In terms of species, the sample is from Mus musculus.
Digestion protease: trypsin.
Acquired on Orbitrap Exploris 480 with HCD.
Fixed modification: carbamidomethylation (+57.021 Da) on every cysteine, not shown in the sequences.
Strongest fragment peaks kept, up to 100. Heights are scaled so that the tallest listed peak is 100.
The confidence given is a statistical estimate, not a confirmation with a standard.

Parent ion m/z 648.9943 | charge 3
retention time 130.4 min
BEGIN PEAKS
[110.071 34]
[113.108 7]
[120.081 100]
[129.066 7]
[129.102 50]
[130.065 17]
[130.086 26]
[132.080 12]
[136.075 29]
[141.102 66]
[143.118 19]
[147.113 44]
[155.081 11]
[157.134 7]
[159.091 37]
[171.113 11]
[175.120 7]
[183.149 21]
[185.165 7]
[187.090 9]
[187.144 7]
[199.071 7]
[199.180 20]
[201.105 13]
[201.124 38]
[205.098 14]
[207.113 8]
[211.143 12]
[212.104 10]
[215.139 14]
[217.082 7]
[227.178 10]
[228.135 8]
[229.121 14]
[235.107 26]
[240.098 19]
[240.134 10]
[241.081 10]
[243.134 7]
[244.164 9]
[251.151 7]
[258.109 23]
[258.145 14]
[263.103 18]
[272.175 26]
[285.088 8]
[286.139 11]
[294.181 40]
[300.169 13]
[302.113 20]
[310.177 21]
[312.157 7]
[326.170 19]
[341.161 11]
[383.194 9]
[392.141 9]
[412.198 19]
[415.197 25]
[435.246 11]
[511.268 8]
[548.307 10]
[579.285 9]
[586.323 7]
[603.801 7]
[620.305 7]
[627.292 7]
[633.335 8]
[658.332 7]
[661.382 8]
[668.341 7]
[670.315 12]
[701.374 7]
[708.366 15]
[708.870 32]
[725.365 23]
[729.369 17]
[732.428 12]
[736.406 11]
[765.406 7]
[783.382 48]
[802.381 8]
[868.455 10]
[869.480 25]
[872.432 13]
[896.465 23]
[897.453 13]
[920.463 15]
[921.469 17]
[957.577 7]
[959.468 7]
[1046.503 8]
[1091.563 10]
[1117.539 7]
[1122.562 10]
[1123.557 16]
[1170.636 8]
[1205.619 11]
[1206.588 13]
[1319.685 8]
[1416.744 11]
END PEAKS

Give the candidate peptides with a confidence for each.
FGLPGWAVASSFGNMIYK
Reliability: almost certain
Other candidates: none found

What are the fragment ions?
y1 (147.113), y2 (310.177), y5 (668.341), y6 (725.365), y7 (872.432), y8 (959.468), y9 (1046.503), y10 (1117.539), b2 (205.098), b6 (658.332), b7 (729.369), y1-H2O (129.102), y1-NH3 (130.086), b2-H2O (187.090), b3-H2O (300.169), a7 (701.374), internal VAS-H2O (240.134), internal VAS (258.145), internal PGW (341.161), internal PGWA (412.198), internal PGWAV (511.268), immonium F (120.081), immonium Y (136.075), immonium W (159.091)
Looks chimeric with: VIHDNFGIVEGLMTTVHAITATQK, charge 4, m/z 649.59; its peaks: y5 (548.307), b5 (579.285), y7 (732.428), b7 (783.382), y8 (869.480), b8 (896.465)